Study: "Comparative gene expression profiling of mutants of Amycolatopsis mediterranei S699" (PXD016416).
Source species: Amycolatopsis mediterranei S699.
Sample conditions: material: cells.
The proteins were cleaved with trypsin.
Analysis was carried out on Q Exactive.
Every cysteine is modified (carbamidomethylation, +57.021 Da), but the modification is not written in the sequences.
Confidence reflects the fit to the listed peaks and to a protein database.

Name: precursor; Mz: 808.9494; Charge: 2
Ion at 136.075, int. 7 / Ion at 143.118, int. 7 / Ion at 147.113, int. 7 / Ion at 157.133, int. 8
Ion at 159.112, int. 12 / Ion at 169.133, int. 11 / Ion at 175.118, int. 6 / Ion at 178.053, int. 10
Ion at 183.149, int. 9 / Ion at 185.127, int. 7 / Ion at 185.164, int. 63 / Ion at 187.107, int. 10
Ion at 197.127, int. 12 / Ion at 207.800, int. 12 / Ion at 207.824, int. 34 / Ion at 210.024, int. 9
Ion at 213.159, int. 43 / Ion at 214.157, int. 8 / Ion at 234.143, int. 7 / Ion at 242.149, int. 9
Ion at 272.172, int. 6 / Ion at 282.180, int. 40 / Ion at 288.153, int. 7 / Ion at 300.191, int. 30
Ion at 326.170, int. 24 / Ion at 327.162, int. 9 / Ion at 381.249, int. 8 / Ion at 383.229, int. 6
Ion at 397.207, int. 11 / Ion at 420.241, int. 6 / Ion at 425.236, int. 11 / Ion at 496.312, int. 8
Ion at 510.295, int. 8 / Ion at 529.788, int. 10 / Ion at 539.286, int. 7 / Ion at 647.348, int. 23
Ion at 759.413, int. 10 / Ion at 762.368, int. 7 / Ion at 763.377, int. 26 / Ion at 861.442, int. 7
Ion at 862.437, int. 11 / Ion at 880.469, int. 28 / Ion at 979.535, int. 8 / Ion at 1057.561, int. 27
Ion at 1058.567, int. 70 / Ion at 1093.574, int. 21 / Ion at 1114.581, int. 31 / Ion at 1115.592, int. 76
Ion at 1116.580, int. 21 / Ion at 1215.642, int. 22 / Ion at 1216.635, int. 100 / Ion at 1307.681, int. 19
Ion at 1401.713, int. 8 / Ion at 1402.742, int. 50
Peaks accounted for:
136.08 → Y immonium
147.11 → y1
169.13 → a2
197.13 → b2
234.14 → y2
326.17 → internal-PLD
397.21 → y3
425.24 → b4
510.30 → y4
759.41 → y14^2
880.47 → y8
979.54 → y9
1093.57 → y10
1307.68 → y12
1402.74 → y13-H2O
Proposed peptides:
* VPLDVNVGDVVIYSK 99%
Chemical formula: C74H121N17O23; Calculated monoisotopic mass: 1615.8821 Da; Bond coverage: 11 of 14; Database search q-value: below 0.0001; Taxon: Amycolatopsis mediterranei; Neutral mass: 1615.884 Da; Stretches of unproven order: G8-V11
Probably mixed in: IVSVTGPVVDVEFPR, charge 2, m/z 807.45; its peaks: y1 175.12, b2 213.16, y2 272.17, b3 300.19, y5 647.35, y7 861.44, y9 1057.56, y10 1114.58